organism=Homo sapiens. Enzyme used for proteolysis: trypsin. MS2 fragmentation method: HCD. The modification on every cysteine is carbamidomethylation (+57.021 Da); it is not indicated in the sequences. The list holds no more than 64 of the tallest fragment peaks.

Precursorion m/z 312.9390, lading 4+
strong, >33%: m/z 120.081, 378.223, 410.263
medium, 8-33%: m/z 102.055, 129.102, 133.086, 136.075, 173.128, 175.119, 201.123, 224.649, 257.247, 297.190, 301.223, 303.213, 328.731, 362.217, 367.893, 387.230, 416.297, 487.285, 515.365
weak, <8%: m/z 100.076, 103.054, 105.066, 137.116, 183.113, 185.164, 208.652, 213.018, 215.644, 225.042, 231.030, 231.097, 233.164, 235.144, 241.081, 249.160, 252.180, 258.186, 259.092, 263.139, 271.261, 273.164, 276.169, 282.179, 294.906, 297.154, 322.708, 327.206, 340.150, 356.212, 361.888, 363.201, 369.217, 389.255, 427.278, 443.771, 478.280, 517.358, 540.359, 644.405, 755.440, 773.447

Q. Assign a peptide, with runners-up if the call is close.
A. FKSIEEVIKR
Assignment confidence: very high

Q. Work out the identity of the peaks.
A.
mz,ion
175.119,y1
303.213,y2
416.297,y3
208.652,y3^2
515.365,y4
258.186,y4^2
644.405,y5
322.708,y5^2
773.447,y6
387.230,y6^2
443.771,y7^2
487.285,y8^2
367.893,y9^3
276.169,b2
363.201,b3
755.440,y6-18
378.223,y6-18^2
478.280,y8-18^2
173.128,int(SI-28)
183.113,int(SI-18)
201.123,int(SI)
231.097,int(EE-28)
241.081,int(EE-18)
259.092,int(EE)
102.055,E immonium
120.081,F immonium

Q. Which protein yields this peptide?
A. Retinaldehyde dehydrogenase 3 (ALDH1A3, P47895), residues 422 to 431.